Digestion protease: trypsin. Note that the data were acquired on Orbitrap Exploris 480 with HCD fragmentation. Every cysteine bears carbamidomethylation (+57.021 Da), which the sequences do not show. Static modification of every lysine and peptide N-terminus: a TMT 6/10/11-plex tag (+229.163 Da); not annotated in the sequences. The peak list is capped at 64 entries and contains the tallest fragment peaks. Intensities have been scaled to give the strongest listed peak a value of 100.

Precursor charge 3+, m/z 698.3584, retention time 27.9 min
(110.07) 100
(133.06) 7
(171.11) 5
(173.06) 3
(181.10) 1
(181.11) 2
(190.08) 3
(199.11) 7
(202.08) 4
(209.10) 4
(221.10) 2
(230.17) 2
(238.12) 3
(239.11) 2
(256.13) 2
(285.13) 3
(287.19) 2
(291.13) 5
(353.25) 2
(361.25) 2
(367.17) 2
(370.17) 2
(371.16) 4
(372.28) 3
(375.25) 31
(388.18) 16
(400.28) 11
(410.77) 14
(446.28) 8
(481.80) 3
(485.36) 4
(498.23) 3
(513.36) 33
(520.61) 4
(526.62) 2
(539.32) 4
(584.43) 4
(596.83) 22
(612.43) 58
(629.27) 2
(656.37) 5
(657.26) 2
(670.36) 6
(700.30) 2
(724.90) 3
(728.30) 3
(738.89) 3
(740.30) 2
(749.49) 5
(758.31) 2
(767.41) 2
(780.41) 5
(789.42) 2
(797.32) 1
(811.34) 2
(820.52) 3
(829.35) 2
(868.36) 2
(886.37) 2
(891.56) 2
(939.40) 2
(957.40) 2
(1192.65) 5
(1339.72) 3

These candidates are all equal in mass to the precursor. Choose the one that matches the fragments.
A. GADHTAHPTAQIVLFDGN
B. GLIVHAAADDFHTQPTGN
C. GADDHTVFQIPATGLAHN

B: GLIVHAAADDFHTQPTGN. How many b and y ions match? 3 for A, 22 for B and 3 for C.

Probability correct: 99%
Fragment annotation:
imm(H) 110.07
y1 133.06
int. PT-CO 171.11
y2-NH3 173.06
int. PT-H2O 181.10
int. HA-CO 181.11
y2 190.08
int. PT 199.11
int. HA 209.10
int. HT-H2O 221.10
cleaved tag 230.17
int. PTG-H2O 238.12
int. HT 239.11
int. PTG 256.13
int. FH 285.13
b1 287.19
y3 291.13
int. HTQ 367.17
y4-H2O 370.17
y4-NH3 371.16
a2 372.28
b5++ 375.25
y4 388.18
b2 400.28
b6++ 410.77
b7++ 446.28
b8++ 481.80
a3 485.36
y5-H2O 498.23
b3 513.36
b9++ 539.32
a4 584.43
b10++ 596.83
b4 612.43
b11++ 670.36
b12++ 738.89
b5 749.49
b13-H2O++ 780.41
b13++ 789.42
b6 820.52
b7 891.56
b10 1192.65
b11 1339.72